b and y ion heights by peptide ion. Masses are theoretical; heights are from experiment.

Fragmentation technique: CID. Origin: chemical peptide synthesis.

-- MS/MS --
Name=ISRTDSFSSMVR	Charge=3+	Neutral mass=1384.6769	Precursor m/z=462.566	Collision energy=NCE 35
m/z        RA         assignment
--------------------------------
175.1190   0.11       y1+
201.1234   0.05       b2+
246.6336   0.02       y4++
274.1874   0.20       y2+
287.1532   0.05       b5++
290.1496   0.27       y5++
330.6692   0.07       b6++
363.6838   0.11       y6++
404.2034   0.41       b7++
405.2278   0.39       y3+
407.1998   0.32       y7++
447.7194   0.20       b8++
491.2354   0.07       b9++
492.2599   0.68       y4+
556.7557   0.05       b10++
573.2991   0.11       b5+
579.2919   1.00       y5+
593.2877   0.16       y10++
606.2899   0.05       b11++
636.8037   0.27       y11++
660.3311   0.18       b6+
807.3995   0.25       b7+
894.4316   0.05       b8+

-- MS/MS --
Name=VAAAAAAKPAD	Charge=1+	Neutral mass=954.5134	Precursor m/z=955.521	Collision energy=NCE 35
m/z        RA         assignment
--------------------------------
302.1347   0.04       y3+
313.1870   0.08       b4+
384.2242   0.23       b5+
430.2296   0.16       y4+
455.2613   0.76       b6+
501.2667   0.08       y5+
526.2984   1.00       b7+
572.3038   0.06       y6+
643.3409   0.04       y7+
654.3933   0.38       b8+
714.3781   0.03       y8+
751.4461   0.08       b9+
785.4152   0.05       y9+
822.4832   0.16       b10+

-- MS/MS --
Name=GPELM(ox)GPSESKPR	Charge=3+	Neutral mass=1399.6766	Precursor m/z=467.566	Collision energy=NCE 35
m/z        RA         assignment
--------------------------------
155.0815   0.09       b2+
244.1530   0.08       y4++
272.1717   0.07       y2+
284.1241   0.16       b3+
352.1903   0.02       y6++
397.2082   0.08       b4+
400.2667   0.10       y3+
429.2274   0.70       y8++
487.2987   0.06       y4+
502.7451   0.60       y9++
544.2436   0.13       b5+
559.2872   1.00       y10++
601.2650   0.02       b6+
616.3413   0.06       y5+
623.8085   0.84       y11++
703.3734   0.02       y6+
857.4476   0.02       y8+
914.3924   0.02       b9+

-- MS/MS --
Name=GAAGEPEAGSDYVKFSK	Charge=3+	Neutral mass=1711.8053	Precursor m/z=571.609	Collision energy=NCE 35
m/z        RA         assignment
--------------------------------
200.1030   0.03       b3+
257.1244   0.02       b4+
386.1670   0.10       b5+
443.7371   0.02       y7++
515.7639   0.01       y9++
551.2824   0.03       y10++
664.3301   0.66       y12++
728.8514   0.08       y13++
757.3621   0.68       y14++
783.8572   0.02       b16++
792.8807   1.00       y15++

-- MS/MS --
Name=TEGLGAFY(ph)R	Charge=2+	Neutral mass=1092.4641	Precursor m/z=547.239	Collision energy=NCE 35
m/z        RA         assignment
--------------------------------
175.1190   0.01       y1+
231.0975   0.24       b2+
288.1190   0.26       b3+
347.1414   0.01       y5++
401.2031   0.20       b4+
418.1486   0.09       y2+
432.1942   0.08       y7++
458.2245   0.03       b5+
496.7155   0.03       y8++
529.2617   0.15       b6+
565.2170   0.31       y3+
636.2542   0.19       y4+
676.3301   0.02       b7+
693.2756   1.00       y5+
806.3597   0.08       y6+
863.3811   0.70       y7+
919.3597   0.02       b8+

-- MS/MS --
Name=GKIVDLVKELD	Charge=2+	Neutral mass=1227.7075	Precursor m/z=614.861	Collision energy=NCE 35
m/z        RA         assignment
--------------------------------
186.1237   0.16       b2+
247.1288   0.10       y2+
299.2078   0.26       b3+
313.6972   0.02       b6++
376.1714   0.05       y3+
398.2762   0.39       b4+
416.2266   0.02       y7++
427.2789   0.12       b8++
491.8002   0.20       b9++
504.2664   0.74       y4+
513.3031   0.62       b5+
522.3028   0.04       y9++
548.3422   0.98       b10++
586.3503   0.26       y10++
603.3348   0.28       y5+
626.3872   0.25       b6+
716.4189   0.72       y6+
725.4556   1.00       b7+
831.4458   0.96       y7+
853.5505   0.26       b8+
930.5142   1.00       y8+
982.5931   0.32       b9+
1043.5983  0.70       y9+
1095.6772  0.07       b10+

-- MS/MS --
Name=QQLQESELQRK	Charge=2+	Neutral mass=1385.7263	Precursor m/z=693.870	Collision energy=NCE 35
m/z        RA         assignment
--------------------------------
544.3566   0.33       y4+
565.8118   0.33       y9++
620.8177   1.00       b10++
760.4312   0.67       y6+
889.4738   0.50       y7+
1017.5323  0.33       y8+
1130.6165  0.50       y9+

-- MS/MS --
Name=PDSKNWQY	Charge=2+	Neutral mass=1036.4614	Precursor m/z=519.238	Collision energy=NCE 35
m/z        RA         assignment
--------------------------------
182.0812   0.25       y1+
213.0870   0.34       b2+
300.1190   0.11       b3+
310.1397   0.14       y2+
364.6718   0.11       b6++
413.1981   0.05       y6++
428.2140   1.00       b4+
496.2191   0.48       y3+
542.2569   0.16       b5+
610.2620   0.09       y4+
728.3362   0.32       b6+
738.3569   0.11       y5+
825.3890   0.75       y6+
856.3948   0.41       b7+
940.4159   0.36       y7+

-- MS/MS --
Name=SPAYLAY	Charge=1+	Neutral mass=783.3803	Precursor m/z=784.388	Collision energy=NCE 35
m/z        RA         assignment
--------------------------------
256.1292   0.04       b3+
419.1925   0.19       b4+
529.2657   0.05       y4+
532.2766   0.53       b5+
603.3137   1.00       b6+

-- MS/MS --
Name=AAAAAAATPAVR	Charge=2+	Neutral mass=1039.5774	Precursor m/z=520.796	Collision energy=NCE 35
m/z        RA         assignment
--------------------------------
175.1190   0.09       y1+
214.1186   0.10       b3+
274.1874   0.02       y2+
285.1557   0.25       b4+
343.2032   0.02       y7++
345.2245   0.02       y3+
356.1928   0.55       b5+
378.7218   0.03       y8++
414.2403   0.04       y9++
427.2299   0.75       b6+
442.2773   0.97       y4+
449.7589   0.14       y10++
485.2774   0.08       y11++
498.2671   0.96       b7+
543.3250   0.97       y5+
599.3148   0.66       b8+
614.3621   1.00       y6+
685.3992   0.91       y7+
696.3675   0.03       b9+
756.4363   0.44       y8+
767.4046   0.02       b10+
827.4734   0.07       y9+
866.4730   0.10       b11+
898.5105   0.02       y10+

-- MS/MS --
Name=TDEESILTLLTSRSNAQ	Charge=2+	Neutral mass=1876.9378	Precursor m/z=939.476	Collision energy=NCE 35
m/z        RA         assignment
--------------------------------
475.1671   0.05       b4+
575.2896   0.55       y5+
662.3217   0.79       y6+
675.2832   0.10       b6+
702.3963   0.02       y13++
763.3693   1.00       y7+
773.9016   0.02       b14++
788.3672   0.17       b7+
831.4388   0.02       y15++
866.4416   0.02       b16++
876.4534   0.83       y8+
889.4149   0.14       b8+
989.5374   0.36       y9+
1002.4990  0.29       b9+
1090.5851  0.57       y10+
1115.5830  0.31       b10+
1203.6692  0.43       y11+
1216.6307  0.33       b11+
1303.6627  0.07       b12+
1316.7533  0.05       y12+
1403.7853  0.05       y13+

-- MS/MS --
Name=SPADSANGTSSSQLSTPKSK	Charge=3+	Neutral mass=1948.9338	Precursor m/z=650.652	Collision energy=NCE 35
m/z        RA         assignment
--------------------------------
185.0921   0.02       b2+
234.1448   0.02       y2+
256.1292   0.08       b3+
362.2398   0.01       y3+
371.1561   0.12       b4+
458.1881   0.04       b5+
459.2926   0.21       y4+
488.2771   0.03       y9++
529.2253   0.04       b6+
560.3402   0.09       y5+
575.3091   0.06       y11++
625.8329   0.07       y12++
643.2682   0.03       b7+
654.3437   0.02       y13++
700.2897   0.02       b8+
711.3652   0.29       y14++
746.8837   0.29       y15++
760.4564   0.14       y7+
790.3997   0.58       y16++
801.3373   0.02       b9+
847.9132   0.73       y17++
883.4318   1.00       y18++
888.5149   0.07       y8+
902.4214   0.02       b19++
931.9581   0.03       y19++
975.4014   0.04       b11+
1062.5790  0.02       y10+
1149.6110  0.02       y11+
1190.4919  0.03       b13+